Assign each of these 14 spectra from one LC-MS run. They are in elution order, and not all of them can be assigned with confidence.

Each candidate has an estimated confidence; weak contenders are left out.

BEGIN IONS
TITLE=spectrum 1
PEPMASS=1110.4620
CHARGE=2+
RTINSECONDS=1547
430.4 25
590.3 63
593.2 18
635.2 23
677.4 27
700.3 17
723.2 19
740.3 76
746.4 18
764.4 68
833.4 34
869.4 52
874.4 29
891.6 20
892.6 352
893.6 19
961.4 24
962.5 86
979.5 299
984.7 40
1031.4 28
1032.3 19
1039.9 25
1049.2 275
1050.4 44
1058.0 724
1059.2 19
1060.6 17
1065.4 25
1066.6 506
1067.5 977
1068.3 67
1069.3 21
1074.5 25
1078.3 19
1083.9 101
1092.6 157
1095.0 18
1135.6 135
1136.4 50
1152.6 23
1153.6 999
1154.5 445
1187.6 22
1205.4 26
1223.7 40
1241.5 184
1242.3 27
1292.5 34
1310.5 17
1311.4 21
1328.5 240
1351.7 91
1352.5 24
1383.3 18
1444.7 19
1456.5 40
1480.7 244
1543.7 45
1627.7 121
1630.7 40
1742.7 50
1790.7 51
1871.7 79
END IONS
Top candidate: (tmt)-SLC(cam)SSQSSSPTEM(ox)DENES
Estimated probability: 0.99
Chemical formula: C82[13C]4H139N22[15N]O41S2
Precursor error: +2.2 ppm
Cleavages seen: 13 of 17
Annotated peaks: 593.2 y5 | 740.3 y6 | 869.4 y7 | 1067.5 y9 | 1241.5 y11 | 1328.5 y12 | 1456.5 y13 | 1543.7 y14 | 1630.7 y15 | 1790.7 y16 | 430.4 b2 | 590.3 b3 | 677.4 b4 | 764.4 b5 | 892.6 b6 | 979.5 b7 | 1066.6 b8 | 1153.6 b9 | 1351.7 b11 | 1480.7 b12 | 1627.7 b13 | 1742.7 b14 | 1871.7 b15 | 723.2 y6-NH3 | 1050.4 y9-NH3 | 1310.5 y12-H2O | 1311.4 y12-NH3 | 874.4 b6-H2O | 961.4 b7-H2O | 962.5 b7-NH3 | 1135.6 b9-H2O | 893.6 b6+i | 1068.3 y9+i

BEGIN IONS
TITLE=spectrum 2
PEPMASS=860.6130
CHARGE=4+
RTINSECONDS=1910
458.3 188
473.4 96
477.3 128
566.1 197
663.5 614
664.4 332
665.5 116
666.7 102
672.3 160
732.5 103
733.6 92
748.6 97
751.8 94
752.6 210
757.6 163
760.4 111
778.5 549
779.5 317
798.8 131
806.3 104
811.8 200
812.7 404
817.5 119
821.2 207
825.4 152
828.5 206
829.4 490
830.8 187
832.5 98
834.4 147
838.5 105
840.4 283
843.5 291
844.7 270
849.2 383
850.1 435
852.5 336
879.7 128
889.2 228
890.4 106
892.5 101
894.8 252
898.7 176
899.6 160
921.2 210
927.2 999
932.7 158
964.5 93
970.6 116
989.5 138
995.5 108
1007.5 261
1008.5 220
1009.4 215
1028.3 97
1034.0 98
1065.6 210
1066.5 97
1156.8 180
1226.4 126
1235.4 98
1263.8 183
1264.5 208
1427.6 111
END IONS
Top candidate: (tmt)-LDC(cam)C(cam)NDGC(cam)SDSMVGHNEEASGHN(deam)GETK(tmt)
Estimated probability: 0.85
Chemical formula: C128[13C]8H213N39[15N]2O55S4
Precursor error: +0.2 ppm
Cleavages seen: 8 of 26
Annotated peaks: 477.3 y2 | 663.5 y4 | 778.5 y5 | 849.2 y14^2 | 898.7 y15^2 | 672.3 y17^3 | 850.1 y22^3 | 458.3 b2 | 892.5 b5 | 760.4 b4-H2O or y5-H2O | 1007.5 b6 or y17^2 | 664.4 y4+i | 779.5 y5+i

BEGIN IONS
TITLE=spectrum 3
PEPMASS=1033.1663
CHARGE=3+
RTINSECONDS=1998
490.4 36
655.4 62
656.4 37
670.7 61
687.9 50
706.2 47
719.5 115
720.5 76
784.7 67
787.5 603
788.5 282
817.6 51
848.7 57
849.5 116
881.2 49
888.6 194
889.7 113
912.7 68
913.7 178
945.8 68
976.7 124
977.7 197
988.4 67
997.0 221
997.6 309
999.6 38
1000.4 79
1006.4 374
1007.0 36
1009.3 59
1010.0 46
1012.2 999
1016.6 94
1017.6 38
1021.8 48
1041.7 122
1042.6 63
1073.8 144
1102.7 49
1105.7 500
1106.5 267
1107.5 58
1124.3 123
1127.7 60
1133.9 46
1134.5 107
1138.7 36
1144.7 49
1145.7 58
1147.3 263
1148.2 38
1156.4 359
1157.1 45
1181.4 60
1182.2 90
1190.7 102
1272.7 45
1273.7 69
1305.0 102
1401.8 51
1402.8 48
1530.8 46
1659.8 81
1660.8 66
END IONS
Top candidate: (tmt)-M(ox)QVDQEEPHVEEQ(deam)QQQTPAENK(tmt)
Estimated probability: 0.45
Lower-ranked matches: (tmt)-M(ox)QVDQEEPHVEEQQ(deam)QQTPAENK(tmt), 0.30; (tmt)-M(ox)QVDQEEPHVEEQQQ(deam)QTPAENK(tmt), 0.10; (tmt)-M(ox)QVDQ(deam)EEPHVEEQQQQTPAENK(tmt), 0.05
These differ only in where the modification sits.
Annotated peaks for the leading candidate: 490.4 y2 | 787.5 y5 | 888.6 y6 | 1016.6 y7 | 1144.7 y8 | 1272.7 y9 | 1401.8 y10 | 1530.8 y11 | 1659.8 y12 | 997.0 y15^2 | 719.5 b4 | 976.7 b6 | 784.7 b11^2 | 913.7 b13^2 | 977.7 b14^2 | 1041.7 b15^2 | 1156.4 b17^2 | 1305.0 b20^2 | 999.6 y7-NH3 | 1127.7 y8-NH3 | 1147.3 b17-H2O^2 | 1105.7 b7 or b16^2 | 788.5 y5+i | 889.7 y6+i | 1017.6 y7+i | 1402.8 y10+i | 1660.8 y12+i

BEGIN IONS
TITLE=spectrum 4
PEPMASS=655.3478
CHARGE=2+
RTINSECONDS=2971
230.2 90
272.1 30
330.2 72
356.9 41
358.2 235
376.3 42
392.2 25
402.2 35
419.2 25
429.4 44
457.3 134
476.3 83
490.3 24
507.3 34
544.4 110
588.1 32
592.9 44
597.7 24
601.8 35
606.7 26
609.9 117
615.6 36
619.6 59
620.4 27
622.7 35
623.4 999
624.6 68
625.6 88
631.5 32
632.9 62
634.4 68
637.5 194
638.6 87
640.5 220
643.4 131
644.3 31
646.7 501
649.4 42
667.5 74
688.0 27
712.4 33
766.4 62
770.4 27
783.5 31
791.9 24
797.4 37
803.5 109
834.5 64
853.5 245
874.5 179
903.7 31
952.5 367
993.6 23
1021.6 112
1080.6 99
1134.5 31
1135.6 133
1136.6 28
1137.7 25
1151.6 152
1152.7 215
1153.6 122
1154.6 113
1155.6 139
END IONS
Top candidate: (tmt)-QVSVC(cam)AFNR
Estimated probability: 0.99
Chemical formula: C53[13C]4H93N16[15N]O16S
Precursor error: -0.1 ppm
Cleavages seen: 8 of 8
Annotated peaks: 507.3 y4 | 667.5 y5 | 766.4 y6 | 853.5 y7 | 952.5 y8 | 358.2 b1 | 457.3 b2 | 544.4 b3 | 643.4 b4 | 803.5 b5 | 874.5 b6 | 1021.6 b7 | 1135.6 b8 | 272.1 y2-NH3 | 419.2 y3-NH3 | 490.3 y4-NH3 | 330.2 a1 | 429.4 a2 | 993.6 a7 | 646.7 prec-H2O^2 | 644.3 b4+i | 1136.6 b8+i

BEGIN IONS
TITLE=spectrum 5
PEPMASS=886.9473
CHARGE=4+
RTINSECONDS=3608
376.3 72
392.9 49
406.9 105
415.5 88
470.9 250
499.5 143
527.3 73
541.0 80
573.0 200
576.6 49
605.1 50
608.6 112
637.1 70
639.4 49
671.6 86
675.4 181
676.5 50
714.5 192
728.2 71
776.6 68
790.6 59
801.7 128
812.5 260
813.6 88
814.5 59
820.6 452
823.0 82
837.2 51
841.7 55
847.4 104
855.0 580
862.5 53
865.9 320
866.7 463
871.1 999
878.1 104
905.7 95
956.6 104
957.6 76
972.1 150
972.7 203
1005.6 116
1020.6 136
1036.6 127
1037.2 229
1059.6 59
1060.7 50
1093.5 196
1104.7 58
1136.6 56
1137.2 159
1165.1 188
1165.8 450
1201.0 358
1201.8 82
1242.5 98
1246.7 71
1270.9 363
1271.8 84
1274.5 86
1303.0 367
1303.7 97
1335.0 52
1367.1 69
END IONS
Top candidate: (tmt)-STQEHQGM(ox)AGSLEGTTRPNVLVSQTNELASR as its M+1 isotope
Estimated probability: 0.85
Chemical formula: C142[13C]4H244N45[15N]O54S
Cleavages seen: 13 of 30
Annotated peaks: 790.6 y7 | 1005.6 y9 | 1104.7 y10 | 972.1 y18^2 | 1036.6 y19^2 | 1093.5 y20^2 | 1136.6 y21^2 | 1165.1 y22^2 | 1201.0 y23^2 | 1274.5 y24^2 | 1303.0 y25^2 | 1367.1 y26^2 | 675.4 b4 | 812.5 b5 | 406.9 b5^2 | 470.9 b6^2 | 499.5 b7^2 | 573.0 b8^2 | 608.6 b9^2 | 637.1 b10^2 | 801.7 b13^2 | 847.4 b22^3 | 676.5 b4+i | 813.6 b5+i

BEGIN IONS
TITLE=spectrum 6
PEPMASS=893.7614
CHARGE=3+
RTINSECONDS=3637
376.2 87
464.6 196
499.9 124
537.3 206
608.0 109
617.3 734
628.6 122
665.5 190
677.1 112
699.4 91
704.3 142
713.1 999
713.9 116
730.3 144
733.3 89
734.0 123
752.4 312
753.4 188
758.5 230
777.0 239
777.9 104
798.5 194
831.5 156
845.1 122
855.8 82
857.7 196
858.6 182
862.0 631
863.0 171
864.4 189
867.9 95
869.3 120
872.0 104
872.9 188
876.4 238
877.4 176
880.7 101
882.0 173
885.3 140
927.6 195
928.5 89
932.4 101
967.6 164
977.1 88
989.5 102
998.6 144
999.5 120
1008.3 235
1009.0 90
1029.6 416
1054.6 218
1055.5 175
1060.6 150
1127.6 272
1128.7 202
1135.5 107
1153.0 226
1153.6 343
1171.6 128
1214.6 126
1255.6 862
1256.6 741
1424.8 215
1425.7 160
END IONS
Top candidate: (tmt)-NEPEVEAEQPLC(cam)SSQSQ(deam)C(cam)K(tmt)
Estimated probability: 0.98
Chemical formula: C104[13C]8H181N27[15N]2O42S2
Precursor error: +2.0 ppm
Cleavages seen: 13 of 18
Annotated peaks: 376.2 y1 | 665.5 y3 | 752.4 y4 | 967.6 y6 | 1054.6 y7 | 1214.6 y8 | 608.0 y8^2 | 1424.8 y10 | 713.1 y10^2 | 777.0 y11^2 | 699.4 b4 | 798.5 b5 | 927.6 b6 | 998.6 b7 | 1127.6 b8 | 1255.6 b9 | 628.6 b9^2 | 677.1 b10^2 | 1008.3 b16^2 | 753.4 y4+i | 928.5 b6+i | 1128.7 b8+i | 1256.6 b9+i | 1425.7 y10+i

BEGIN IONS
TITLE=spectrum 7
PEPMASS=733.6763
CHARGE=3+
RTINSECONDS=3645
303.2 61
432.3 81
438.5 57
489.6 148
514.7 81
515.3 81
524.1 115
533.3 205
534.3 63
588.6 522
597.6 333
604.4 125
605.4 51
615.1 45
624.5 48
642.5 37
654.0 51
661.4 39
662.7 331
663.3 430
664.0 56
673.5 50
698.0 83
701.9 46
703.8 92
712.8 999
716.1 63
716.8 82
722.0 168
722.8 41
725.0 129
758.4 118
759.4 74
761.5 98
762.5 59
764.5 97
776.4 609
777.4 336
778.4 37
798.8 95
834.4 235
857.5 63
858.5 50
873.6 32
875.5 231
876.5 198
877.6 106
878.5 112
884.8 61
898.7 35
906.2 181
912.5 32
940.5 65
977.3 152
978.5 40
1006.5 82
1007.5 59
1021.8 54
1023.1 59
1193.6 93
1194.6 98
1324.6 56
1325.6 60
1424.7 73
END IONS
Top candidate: (tmt)-MAETVDTSEMVN(deam)GATEQR
Estimated probability: 0.98
Chemical formula: C85[13C]4H148N23[15N]O36S2
Precursor error: +1.7 ppm
Cleavages seen: 8 of 17
Annotated peaks: 303.2 y2 | 533.3 y4 | 604.4 y5 | 661.4 y6 | 776.4 y7 | 875.5 y8 | 438.5 y8^2 | 1006.5 y9 | 761.5 b5 | 1193.6 b9 | 597.6 b9^2 | 1324.6 b10 | 712.8 b11^2 | 798.8 b13^2 | 515.3 y4-H2O | 758.4 y7-H2O | 857.5 y8-H2O | 588.6 b9-H2O^2 | 432.3 y3 or b2 | 662.7 y12^2 or b10^2 | 534.3 y4+i | 605.4 y5+i | 762.5 b5+i | 777.4 y7+i | 1007.5 y9+i

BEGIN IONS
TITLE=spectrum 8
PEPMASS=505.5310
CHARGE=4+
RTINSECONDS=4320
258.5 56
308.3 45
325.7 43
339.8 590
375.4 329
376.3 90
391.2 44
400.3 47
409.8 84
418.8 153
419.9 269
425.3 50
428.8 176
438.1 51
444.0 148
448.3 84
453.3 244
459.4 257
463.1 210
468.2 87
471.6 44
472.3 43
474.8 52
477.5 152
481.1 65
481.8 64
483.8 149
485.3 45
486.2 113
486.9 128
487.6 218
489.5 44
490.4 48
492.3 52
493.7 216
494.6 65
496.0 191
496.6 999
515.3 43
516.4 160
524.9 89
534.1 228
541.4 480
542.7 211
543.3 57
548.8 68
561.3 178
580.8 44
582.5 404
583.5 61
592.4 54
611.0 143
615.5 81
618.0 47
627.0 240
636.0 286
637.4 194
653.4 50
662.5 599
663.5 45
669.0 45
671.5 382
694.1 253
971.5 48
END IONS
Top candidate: (tmt)-TPLHASVIN(deam)GHTLC(cam)LR
Estimated probability: 0.99
Chemical formula: C85[13C]4H148N25[15N]O25S
Precursor error: +0.7 ppm
Cleavages seen: 10 of 15
Annotated peaks: 448.3 y3 | 561.3 y4 | 662.5 y5 | 428.8 y7^2 | 971.5 y8 | 486.2 y8^2 | 592.4 y10^2 | 636.0 y11^2 | 671.5 y12^2 | 493.7 y13^3 | 541.4 b3 | 339.8 b4^2 | 375.4 b5^2 | 582.5 b9^2 | 611.0 b10^2 | 477.5 y8-H2O^2 | 627.0 y11-H2O^2 | 524.9 b8^2 or b13^3 | 663.5 y5+i

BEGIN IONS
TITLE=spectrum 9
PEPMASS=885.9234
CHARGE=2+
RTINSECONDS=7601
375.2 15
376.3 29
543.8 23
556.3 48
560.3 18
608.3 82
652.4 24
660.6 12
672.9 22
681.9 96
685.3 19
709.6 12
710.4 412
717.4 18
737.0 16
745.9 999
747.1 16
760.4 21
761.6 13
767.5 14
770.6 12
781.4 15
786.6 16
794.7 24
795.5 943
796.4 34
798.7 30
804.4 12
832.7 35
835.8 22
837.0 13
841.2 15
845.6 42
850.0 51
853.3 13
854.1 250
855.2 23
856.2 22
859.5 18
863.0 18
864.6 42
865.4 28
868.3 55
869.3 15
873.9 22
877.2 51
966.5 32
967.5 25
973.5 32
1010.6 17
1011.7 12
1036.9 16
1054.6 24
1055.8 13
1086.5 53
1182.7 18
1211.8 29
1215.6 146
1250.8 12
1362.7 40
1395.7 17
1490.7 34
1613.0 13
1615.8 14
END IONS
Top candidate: (tmt)-DDQEQQLEFGAVY
Estimated probability: 0.90
Chemical formula: C75[13C]4H116N17[15N]O28
Precursor error: +0.6 ppm
Cleavages seen: 6 of 12
Annotated peaks: 556.3 y5 | 1054.6 y9 | 973.5 b6 | 1086.5 b7 | 1215.6 b8 | 1362.7 b9 | 1490.7 b11 | 877.2 prec-H2O^2 | 1055.8 y9+i

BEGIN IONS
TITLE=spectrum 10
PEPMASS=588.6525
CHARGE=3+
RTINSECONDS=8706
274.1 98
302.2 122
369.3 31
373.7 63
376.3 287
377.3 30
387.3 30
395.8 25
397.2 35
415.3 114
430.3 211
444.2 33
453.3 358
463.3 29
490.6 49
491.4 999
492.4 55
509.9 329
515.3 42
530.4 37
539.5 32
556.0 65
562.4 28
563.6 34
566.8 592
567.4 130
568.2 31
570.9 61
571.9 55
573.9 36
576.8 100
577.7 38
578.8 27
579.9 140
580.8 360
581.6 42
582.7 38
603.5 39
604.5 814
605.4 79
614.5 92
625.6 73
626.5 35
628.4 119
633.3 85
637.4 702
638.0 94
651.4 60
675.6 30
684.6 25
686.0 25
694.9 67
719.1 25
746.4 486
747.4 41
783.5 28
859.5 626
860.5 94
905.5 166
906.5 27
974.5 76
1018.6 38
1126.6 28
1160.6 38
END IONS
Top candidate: (tmt)-C(cam)NEIIN(deam)WLDK(tmt)
Estimated probability: 0.99
Chemical formula: C73[13C]8H128N16[15N]2O23S
Precursor error: +1.5 ppm
Cleavages seen: 7 of 9
Annotated peaks: 376.3 y1 | 491.4 y2 | 604.5 y3 | 395.8 y4^2 | 905.5 y5 | 453.3 y5^2 | 1018.6 y6 | 509.9 y6^2 | 566.8 y7^2 | 633.3 b3 | 746.4 b4 | 859.5 b5 | 430.3 b5^2 | 974.5 b6 | 1160.6 b7 | 580.8 b7^2 | 637.4 b8^2 | 694.9 b9^2 | 628.4 b8-H2O^2 | 377.3 y1+i | 492.4 y2+i | 605.4 y3+i | 747.4 b4+i | 860.5 b5+i | 906.5 y5+i

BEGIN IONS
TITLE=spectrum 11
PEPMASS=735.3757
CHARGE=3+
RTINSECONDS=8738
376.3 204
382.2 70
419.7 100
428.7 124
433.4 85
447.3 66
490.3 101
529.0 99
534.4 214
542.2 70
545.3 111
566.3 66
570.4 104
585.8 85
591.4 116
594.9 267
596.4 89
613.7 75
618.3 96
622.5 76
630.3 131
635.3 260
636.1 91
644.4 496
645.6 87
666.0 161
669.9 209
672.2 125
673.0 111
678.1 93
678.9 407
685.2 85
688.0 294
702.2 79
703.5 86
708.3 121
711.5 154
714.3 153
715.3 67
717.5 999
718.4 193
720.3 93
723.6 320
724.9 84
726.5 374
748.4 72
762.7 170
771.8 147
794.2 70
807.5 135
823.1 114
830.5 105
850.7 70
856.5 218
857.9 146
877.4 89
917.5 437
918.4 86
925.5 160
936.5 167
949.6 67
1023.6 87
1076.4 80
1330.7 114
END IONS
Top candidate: (tmt)-HTAMVSW(diox)GGVSIPNSPFR
Estimated probability: 0.80
Annotated peaks: 717.5 y6 | 830.5 y7 | 917.5 y8 | 856.5 b6 | 428.7 b6^2 | 594.9 b9^2 | 644.4 b10^2 | 688.0 b11^2 | 585.8 b9-H2O^2 | 635.3 b10-H2O^2 | 678.9 b11-H2O^2 | 918.4 y8+i

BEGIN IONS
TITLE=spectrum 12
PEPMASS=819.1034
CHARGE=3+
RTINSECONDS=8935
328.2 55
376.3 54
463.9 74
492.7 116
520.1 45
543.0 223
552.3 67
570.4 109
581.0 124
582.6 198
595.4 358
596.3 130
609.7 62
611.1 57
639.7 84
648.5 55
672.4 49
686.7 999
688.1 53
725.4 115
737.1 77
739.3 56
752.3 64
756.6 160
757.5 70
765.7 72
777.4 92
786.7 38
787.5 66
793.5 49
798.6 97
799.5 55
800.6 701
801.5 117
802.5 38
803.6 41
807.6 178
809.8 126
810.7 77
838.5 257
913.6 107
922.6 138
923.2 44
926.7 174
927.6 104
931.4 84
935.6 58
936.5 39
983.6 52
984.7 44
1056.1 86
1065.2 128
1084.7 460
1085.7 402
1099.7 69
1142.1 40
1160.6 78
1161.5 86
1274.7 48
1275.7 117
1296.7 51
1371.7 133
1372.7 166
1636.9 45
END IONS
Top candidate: (tmt)-AVAVWGIGTPGGPQDPQPGLTAH
Estimated probability: 0.99
Chemical formula: C108[13C]4H172N29[15N]O32
Precursor error: +1.0 ppm
Cleavages seen: 9 of 22
Annotated peaks: 328.2 y3 | 595.4 y6 | 935.6 y9 | 1160.6 y11 | 581.0 y11^2 | 1274.7 y13 | 1371.7 y14 | 686.7 y14^2 | 737.1 y15^2 | 765.7 y16^2 | 570.4 b4 | 926.7 b7 | 463.9 b7^2 | 983.6 b8 | 1084.7 b9 | 543.0 b9^2 | 648.5 b12^2 | 931.4 b17^2 | 611.1 b11-H2O^2 | 639.7 b12-H2O^2 | 688.1 b13-H2O^2 | 756.6 b5 or y16-H2O^2 | 596.3 y6+i | 927.6 b7+i | 936.5 y9+i | 1085.7 b9+i

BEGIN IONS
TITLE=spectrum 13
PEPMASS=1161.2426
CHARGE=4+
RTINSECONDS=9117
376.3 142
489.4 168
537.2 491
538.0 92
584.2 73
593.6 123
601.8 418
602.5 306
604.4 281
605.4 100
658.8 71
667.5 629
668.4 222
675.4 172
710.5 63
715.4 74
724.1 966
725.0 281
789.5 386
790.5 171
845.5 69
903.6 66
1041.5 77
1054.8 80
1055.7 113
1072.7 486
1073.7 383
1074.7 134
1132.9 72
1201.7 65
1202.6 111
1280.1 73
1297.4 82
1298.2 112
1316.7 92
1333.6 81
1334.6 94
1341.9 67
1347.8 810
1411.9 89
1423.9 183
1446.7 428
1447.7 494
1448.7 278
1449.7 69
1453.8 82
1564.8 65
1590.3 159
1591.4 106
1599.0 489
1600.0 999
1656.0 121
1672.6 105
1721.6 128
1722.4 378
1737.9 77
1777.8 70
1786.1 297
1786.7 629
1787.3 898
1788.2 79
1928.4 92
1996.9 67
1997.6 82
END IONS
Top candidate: (tmt)-HFSEDNNEMIPMEC(cam)DS(ph)FC(cam)SDQNESEVEPSVNADLK(tmt)
Estimated probability: 0.35
Lower-ranked matches: (tmt)-HFSEDNNEMIPMEC(cam)DSFC(cam)SDQNES(ph)EVEPSVNADLK(tmt), 0.25; (tmt)-HFSEDNNEMIPMEC(cam)DSFC(cam)S(ph)DQNESEVEPSVNADLK(tmt), 0.20
These differ only in where the modification sits.
Annotated peaks for the leading candidate: 376.3 y1 | 489.4 y2 | 604.4 y3 | 675.4 y4 | 789.5 y5 | 1072.7 y8 | 1201.7 y9 | 715.4 y11^2 | 1599.0 y25^2 | 845.5 b5 | 1202.6 b8 | 601.8 b8^2 | 1333.6 b9 | 667.5 b9^2 | 1446.7 b10 | 724.1 b10^2 | 1721.6 b26^2 | 1786.1 b27^2 | 1054.8 y8-H2O | 1055.7 y8-NH3 | 1672.6 b26-H3PO4^2 | 537.2 y8^2 or b7^2 | 1411.9 y11-H2O or y22-NH3^2 | 605.4 y3+i | 790.5 y5+i | 1073.7 y8+i

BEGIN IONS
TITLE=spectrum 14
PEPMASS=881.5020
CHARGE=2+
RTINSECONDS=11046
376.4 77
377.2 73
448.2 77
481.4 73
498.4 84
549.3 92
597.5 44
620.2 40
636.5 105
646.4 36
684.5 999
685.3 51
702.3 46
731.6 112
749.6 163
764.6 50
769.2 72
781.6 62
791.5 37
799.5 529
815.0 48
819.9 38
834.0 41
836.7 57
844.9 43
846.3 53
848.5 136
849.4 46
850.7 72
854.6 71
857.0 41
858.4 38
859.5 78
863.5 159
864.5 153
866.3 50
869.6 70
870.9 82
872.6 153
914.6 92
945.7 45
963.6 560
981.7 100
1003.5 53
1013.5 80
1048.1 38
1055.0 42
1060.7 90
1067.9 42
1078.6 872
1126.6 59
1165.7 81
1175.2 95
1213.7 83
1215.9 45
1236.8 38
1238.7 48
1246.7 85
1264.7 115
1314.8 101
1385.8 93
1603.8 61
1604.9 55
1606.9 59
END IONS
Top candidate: (tmt)-FATSLVDN(deam)SVPLLR
Estimated probability: 0.99
Chemical formula: C77[13C]4H133N18[15N]O24
Precursor error: +1.1 ppm
Cleavages seen: 10 of 13
Annotated peaks: 498.4 y4 | 597.5 y5 | 684.5 y6 | 799.5 y7 | 914.6 y8 | 1013.5 y9 | 1126.6 y10 | 1213.7 y11 | 1314.8 y12 | 1385.8 y13 | 377.2 b1 | 448.2 b2 | 549.3 b3 | 636.5 b4 | 749.6 b5 | 848.5 b6 | 963.6 b7 | 1078.6 b8 | 1165.7 b9 | 1264.7 b10 | 481.4 y4-NH3 | 781.6 y7-H2O | 731.6 b5-H2O | 945.7 b7-H2O | 1060.7 b8-H2O | 1246.7 b10-H2O | 1236.8 a10 | 872.6 prec-H2O^2 | 685.3 y6+i | 849.4 b6+i

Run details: Source organism: Homo sapiens. Recorded for this sample: run type: fraction series; strain: Jurkat; material: cells; health: T-cell acute lymphoblastic leukemia cell line; time: 4 hours; tmt channels: vehicle (DMSO) x3, ALV1 1 µM, ALV2 1 µM; fraction: 23. The protease here was trypsin. Spectra were acquired by CID fragmentation; the instrument was Orbitrap Fusion Lumos. Expect fragment mass errors of up to 0.5 m/z.